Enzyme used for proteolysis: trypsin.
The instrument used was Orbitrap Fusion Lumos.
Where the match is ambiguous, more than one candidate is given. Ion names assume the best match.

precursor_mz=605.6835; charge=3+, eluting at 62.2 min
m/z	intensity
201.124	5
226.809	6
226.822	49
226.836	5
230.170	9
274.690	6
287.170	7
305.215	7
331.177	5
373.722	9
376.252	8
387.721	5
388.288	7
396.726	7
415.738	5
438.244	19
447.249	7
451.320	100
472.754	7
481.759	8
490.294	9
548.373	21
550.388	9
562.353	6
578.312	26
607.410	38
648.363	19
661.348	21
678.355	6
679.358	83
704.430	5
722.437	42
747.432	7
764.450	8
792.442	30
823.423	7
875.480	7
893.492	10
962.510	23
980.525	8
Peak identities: 451.320 [y1+] | 550.388 [y2+] | 607.410 [y3+] | 722.437 [y4+] | 578.312 [b3+] | 679.358 [b4+] | 792.442 [b5+] | 893.492 [b6+] | 980.525 [b7+] | 704.430 [y4-H2O+] | 661.348 [b4-H2O+] | 875.480 [b6-H2O+] | 962.510 [b7-H2O+] | 764.450 [a5+] | 201.124 [internal SI] | 305.215 [intact tag]
Proposed peptide: [TMTpro]-TGDTITSIN[Deamidated]GVK[TMTpro]
Probability: 99%
Formula: C66[13C]14H137N15[15N]4O27 | Protein match: Hypothetical zinc metalloprotease (Bd3787, Q6MGY2) | Location: 249-260 | Protein's organism: Bdellovibrio bacteriovorus | Precursor neutral mass: 1814.029 Da | Stretches of unproven order: T1-D3